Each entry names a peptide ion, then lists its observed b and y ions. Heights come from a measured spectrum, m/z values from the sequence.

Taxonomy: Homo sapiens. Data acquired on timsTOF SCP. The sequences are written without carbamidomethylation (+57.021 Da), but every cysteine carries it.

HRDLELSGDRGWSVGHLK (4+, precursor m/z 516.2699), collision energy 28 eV
BEGIN PEAKS
m/z 326.16 intensité 67 b5++
m/z 382.71 intensité 100 b6++
m/z 397.26 intensité 75 y3
m/z 409.19 intensité 80 b3
m/z 522.28 intensité 73 b4
m/z 553.35 intensité 62 y5
m/z 606.32 intensité 51 y11++
m/z 649.83 intensité 73 y12++
m/z 651.32 intensité 82 b5
m/z 706.38 intensité 70 y13++
m/z 764.40 intensité 58 b6
m/z 963.00 intensité 6 y17++
END PEAKS

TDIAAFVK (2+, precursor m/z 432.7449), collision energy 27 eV
BEGIN PEAKS
m/z 330.17 intensité 35 b3
m/z 393.25 intensité 72 y3
m/z 464.29 intensité 61 y4
m/z 472.24 intensité 51 b5
m/z 535.32 intensité 100 y5
m/z 648.41 intensité 65 y6
m/z 763.43 intensité 77 y7
END PEAKS

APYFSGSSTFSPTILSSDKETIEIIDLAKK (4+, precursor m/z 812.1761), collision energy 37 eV
BEGIN PEAKS
m/z 275.21 intensité 66 y2
m/z 344.22 intensité 82 y6++
m/z 459.33 intensité 54 y4
m/z 479.23 intensité 38 b4
m/z 521.83 intensité 38 y9++
m/z 566.26 intensité 44 b5
m/z 574.36 intensité 66 y5
m/z 623.28 intensité 48 b6
m/z 687.44 intensité 38 y6
m/z 710.31 intensité 48 b7
m/z 797.35 intensité 39 b8
m/z 800.52 intensité 21 y7
m/z 801.95 intensité 49 y14++
m/z 845.47 intensité 85 y15++
m/z 898.39 intensité 63 b9
m/z 902.01 intensité 100 y16++
m/z 929.57 intensité 45 y8
m/z 958.55 intensité 57 y17++
m/z 1009.08 intensité 56 y18++
m/z 1052.00 intensité 53 b20++
m/z 1057.60 intensité 46 y19++
m/z 1132.49 intensité 56 b11
m/z 1272.74 intensité 31 y11
END PEAKS

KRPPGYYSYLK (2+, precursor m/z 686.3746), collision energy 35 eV
BEGIN PEAKS
m/z 285.20 intensité 55 b2
m/z 423.26 intensité 72 y3
m/z 673.36 intensité 100 y5
m/z 862.46 intensité 95 b7
m/z 893.44 intensité 59 y7
m/z 949.49 intensité 83 b8
m/z 1087.55 intensité 57 y9
m/z 1225.64 intensité 54 b10
END PEAKS

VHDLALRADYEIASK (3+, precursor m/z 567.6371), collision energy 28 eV
BEGIN PEAKS
m/z 234.14 intensité 60 y2
m/z 237.13 intensité 47 b2
m/z 305.18 intensité 43 y3
m/z 352.16 intensité 79 b3
m/z 418.27 intensité 58 y4
m/z 465.25 intensité 60 b4
m/z 536.28 intensité 33 b5
m/z 547.31 intensité 36 y5
m/z 618.83 intensité 84 y11++
m/z 642.32 intensité 51 b11++
m/z 649.37 intensité 63 b6
m/z 675.37 intensité 37 y12++
m/z 698.86 intensité 78 b12++
m/z 710.37 intensité 26 y6
m/z 732.89 intensité 100 y13++
m/z 734.38 intensité 61 b13++
m/z 801.42 intensité 54 y14++
END PEAKS

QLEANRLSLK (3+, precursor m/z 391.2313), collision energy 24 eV
BEGIN PEAKS
m/z 260.20 intensité 22 y2
m/z 347.23 intensité 28 y3
m/z 365.73 intensité 39 y6++
m/z 401.25 intensité 33 y7++
m/z 442.23 intensité 27 b4
m/z 456.75 intensité 44 b8++
m/z 465.77 intensité 39 y8++
m/z 522.31 intensité 100 y9++
m/z 730.46 intensité 14 y6
m/z 930.54 intensité 24 y8
END PEAKS

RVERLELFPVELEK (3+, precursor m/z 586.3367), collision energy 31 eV
BEGIN PEAKS
m/z 276.16 intensité 46 y2
m/z 389.24 intensité 77 y3
m/z 392.23 intensité 79 b6++
m/z 518.28 intensité 32 y4
m/z 522.30 intensité 66 b8++
m/z 620.36 intensité 100 b10++
m/z 684.89 intensité 90 b11++
m/z 714.40 intensité 16 y6
m/z 741.43 intensité 54 b12++
m/z 805.95 intensité 91 b13++
END PEAKS

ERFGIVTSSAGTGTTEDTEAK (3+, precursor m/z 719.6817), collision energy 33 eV
BEGIN PEAKS
m/z 286.15 intensité 40 b2
m/z 346.66 intensité 41 y6++
m/z 347.19 intensité 50 y3
m/z 351.70 intensité 57 b6++
m/z 397.18 intensité 73 y7++
m/z 402.22 intensité 100 b7++
m/z 445.74 intensité 73 b8++
m/z 447.71 intensité 69 y8++
m/z 448.24 intensité 71 y4
m/z 489.26 intensité 76 b9++
m/z 490.24 intensité 29 b4
m/z 524.77 intensité 32 b10++
m/z 526.74 intensité 58 y10++
m/z 553.29 intensité 64 b11++
m/z 555.25 intensité 24 y11++
m/z 563.27 intensité 32 y5
m/z 590.77 intensité 83 y12++
m/z 603.32 intensité 46 b5
m/z 603.81 intensité 75 b12++
m/z 632.32 intensité 48 b13++
m/z 634.29 intensité 52 y13++
m/z 682.84 intensité 29 b14++
m/z 692.31 intensité 59 y6
m/z 702.39 intensité 95 b6
m/z 728.33 intensité 40 y15++
m/z 793.36 intensité 59 y7
m/z 797.89 intensité 4 b16++
m/z 803.44 intensité 79 b7
m/z 890.47 intensité 33 b8
m/z 894.41 intensité 48 y8
m/z 905.93 intensité 62 b18++
m/z 936.45 intensité 31 y19++
m/z 951.43 intensité 37 y9
m/z 977.51 intensité 33 b9
m/z 1048.54 intensité 44 b10
m/z 1052.47 intensité 34 y10
m/z 1105.56 intensité 43 b11
m/z 1109.50 intensité 34 y11
m/z 1180.53 intensité 12 y12
m/z 1206.61 intensité 30 b12
m/z 1263.63 intensité 35 b13
m/z 1267.56 intensité 18 y13
END PEAKS

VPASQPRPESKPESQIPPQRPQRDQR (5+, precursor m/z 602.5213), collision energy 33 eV
BEGIN PEAKS
m/z 303.18 intensité 66 y2
m/z 525.27 intensité 37 b10++
m/z 542.29 intensité 3 y8++
m/z 580.31 intensité 47 b6
m/z 590.82 intensité 58 y9++
m/z 639.34 intensité 53 y10++
m/z 695.89 intensité 100 y11++
m/z 745.88 intensité 42 b14++
m/z 759.92 intensité 21 y12++
m/z 799.42 intensité 22 y6
m/z 803.43 intensité 55 y13++
m/z 809.91 intensité 45 b15++
m/z 866.45 intensité 17 b16++
m/z 867.95 intensité 23 y14++
m/z 916.48 intensité 45 y15++
m/z 1180.63 intensité 19 y9
END PEAKS

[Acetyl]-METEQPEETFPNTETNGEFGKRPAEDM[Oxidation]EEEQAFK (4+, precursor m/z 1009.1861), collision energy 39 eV
BEGIN PEAKS
m/z 294.18 intensité 42 y2
m/z 303.10 intensité 47 b2
m/z 404.15 intensité 29 b3
m/z 533.19 intensité 100 b4
m/z 622.32 intensité 27 y5
m/z 661.25 intensité 27 b5
m/z 758.30 intensité 41 b6
m/z 887.35 intensité 29 b7
m/z 1027.44 intensité 40 y8
m/z 1114.50 intensité 46 y19++
END PEAKS

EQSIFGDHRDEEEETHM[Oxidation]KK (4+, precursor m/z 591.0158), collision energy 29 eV
BEGIN PEAKS
m/z 258.11 intensité 70 b2
m/z 395.20 intensité 44 y6++
m/z 422.24 intensité 68 y3
m/z 459.72 intensité 57 y7++
m/z 588.76 intensité 98 y9++
m/z 593.27 intensité 52 b10++
m/z 605.29 intensité 100 b5
m/z 660.35 intensité 46 y5
m/z 786.83 intensité 61 b13++
m/z 792.86 intensité 88 y12++
m/z 878.88 intensité 24 y14++
m/z 952.42 intensité 62 y15++
END PEAKS